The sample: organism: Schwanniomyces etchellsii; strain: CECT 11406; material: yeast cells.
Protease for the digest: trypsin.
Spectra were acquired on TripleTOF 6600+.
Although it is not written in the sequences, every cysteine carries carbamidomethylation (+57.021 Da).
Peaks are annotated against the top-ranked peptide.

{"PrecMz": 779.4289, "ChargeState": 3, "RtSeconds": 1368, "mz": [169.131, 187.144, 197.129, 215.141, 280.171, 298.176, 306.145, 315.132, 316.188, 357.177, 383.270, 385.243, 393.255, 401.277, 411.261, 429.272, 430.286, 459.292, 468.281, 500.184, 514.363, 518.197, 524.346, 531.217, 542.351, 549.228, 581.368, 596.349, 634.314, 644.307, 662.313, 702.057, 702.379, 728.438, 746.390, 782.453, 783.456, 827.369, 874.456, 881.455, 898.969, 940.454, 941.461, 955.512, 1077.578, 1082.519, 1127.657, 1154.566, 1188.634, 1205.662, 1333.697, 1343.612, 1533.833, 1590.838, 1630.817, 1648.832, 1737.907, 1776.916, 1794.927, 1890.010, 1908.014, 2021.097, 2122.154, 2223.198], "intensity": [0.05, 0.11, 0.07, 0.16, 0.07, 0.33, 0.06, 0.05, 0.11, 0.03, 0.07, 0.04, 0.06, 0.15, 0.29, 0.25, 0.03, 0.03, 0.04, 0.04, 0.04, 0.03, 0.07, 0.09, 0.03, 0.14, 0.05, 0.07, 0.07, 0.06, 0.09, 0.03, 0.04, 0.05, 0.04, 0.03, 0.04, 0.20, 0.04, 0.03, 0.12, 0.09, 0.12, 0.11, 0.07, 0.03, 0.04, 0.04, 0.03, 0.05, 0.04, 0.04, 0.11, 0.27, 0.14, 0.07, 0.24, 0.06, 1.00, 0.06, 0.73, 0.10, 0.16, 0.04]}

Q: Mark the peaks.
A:
- a(2), 187.14
- b(2)-H2O, 197.13
- b(2), 215.14
- b(3)-H2O, 298.18
- b(3), 316.19
- y(4)-NH3, 385.24
- a(4), 401.28
- b(4)-H2O, 411.26
- b(4), 429.27
- y(5), 459.29
- a(5), 514.36
- b(5)-H2O, 524.35
- b(5), 542.35
- b(6)-H2O, 581.37
- y(6), 596.35
- b(7)-H2O, 728.44
- y(8), 782.45
- y(11), 1077.58
- y(13), 1333.70
- y(15), 1533.83
- y(16), 1590.84
- y(17), 1737.91
- y(18)-H2O, 1776.92
- y(18), 1794.93
- y(19)-H2O, 1890.01
- y(19), 1908.01
- y(20), 2021.10
- y(21), 2122.15
- y(22), 2223.20

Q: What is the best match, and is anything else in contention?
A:
1. LTTIIGFGSLQQGTHSVHGAALK, high

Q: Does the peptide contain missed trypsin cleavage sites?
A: Zero missed sites.

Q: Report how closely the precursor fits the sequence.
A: That is an error of 0.0 ppm, since the calculated m/z is 779.4289.